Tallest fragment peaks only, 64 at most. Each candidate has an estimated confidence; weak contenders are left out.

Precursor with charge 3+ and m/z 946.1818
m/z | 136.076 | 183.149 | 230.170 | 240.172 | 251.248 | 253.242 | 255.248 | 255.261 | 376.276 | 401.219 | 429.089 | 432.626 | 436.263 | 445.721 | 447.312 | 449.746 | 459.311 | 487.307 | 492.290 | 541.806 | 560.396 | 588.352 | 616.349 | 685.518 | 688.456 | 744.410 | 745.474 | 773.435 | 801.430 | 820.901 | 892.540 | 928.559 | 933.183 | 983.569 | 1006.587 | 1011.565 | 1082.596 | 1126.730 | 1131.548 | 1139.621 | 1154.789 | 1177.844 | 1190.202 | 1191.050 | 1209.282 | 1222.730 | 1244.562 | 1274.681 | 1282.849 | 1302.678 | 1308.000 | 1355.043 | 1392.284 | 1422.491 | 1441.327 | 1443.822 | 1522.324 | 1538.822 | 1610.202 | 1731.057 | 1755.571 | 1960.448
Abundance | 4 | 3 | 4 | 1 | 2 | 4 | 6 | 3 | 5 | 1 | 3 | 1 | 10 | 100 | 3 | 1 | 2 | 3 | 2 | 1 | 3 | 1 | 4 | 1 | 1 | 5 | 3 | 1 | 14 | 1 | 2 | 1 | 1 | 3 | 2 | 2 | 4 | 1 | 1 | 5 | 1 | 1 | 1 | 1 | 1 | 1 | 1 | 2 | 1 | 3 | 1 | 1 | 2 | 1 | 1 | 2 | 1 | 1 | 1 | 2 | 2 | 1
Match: (tmt)-TGVEQGPIAGYLAESQNFGQLAK(tmt)
Reliability: 99%
Modified residues: a TMT 6/10/11-plex tag on the N-terminus and a TMT 6/10/11-plex tag on K23; Chemical formula: C121[13C]8H204N30[15N]2O39; Calculated mass: 2835.5173 Da; Precursor mass error: +2.2 ppm; Intensity explained: 30%; Backbone bonds with an ion: 15 of 22; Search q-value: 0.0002; Protein match: enoyl-CoA hydratase (A0A3Q2EJ81); Neutral mass: 2835.524 Da
Marked peaks:
y1 +K(tmt): 376.28
y2 +A: 447.31
y3 +L: 560.40
y4 +Q: 688.46
y5 +G: 745.47
y6 +F: 892.54
y7 +N: 1006.59
b3 +(tmt)-TGV: 487.31
b4 +E: 616.35
b5 +Q: 744.41
b6 +G: 801.43
b8 +PI: 1011.57
b9 +A: 1082.60
b10 +G: 1139.62
b11 +Y: 1302.68
a3: 459.31
a4: 588.35
a6: 773.44
a8: 983.57
imm(Y): 136.08
cleaved tag: 230.17

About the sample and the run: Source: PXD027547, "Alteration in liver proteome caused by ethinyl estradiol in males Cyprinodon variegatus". Sample source (organism): Cyprinodon variegatus. The sample: run type: fraction series; material: liver; sex: male; TMT mix: 5 ethinyl estradiol 100 ng/L pools and 5 solvent control (DMSO) pools; time: 7 days exposure. Digestion enzyme: trypsin. Spectrometer: LTQ Orbitrap Elite.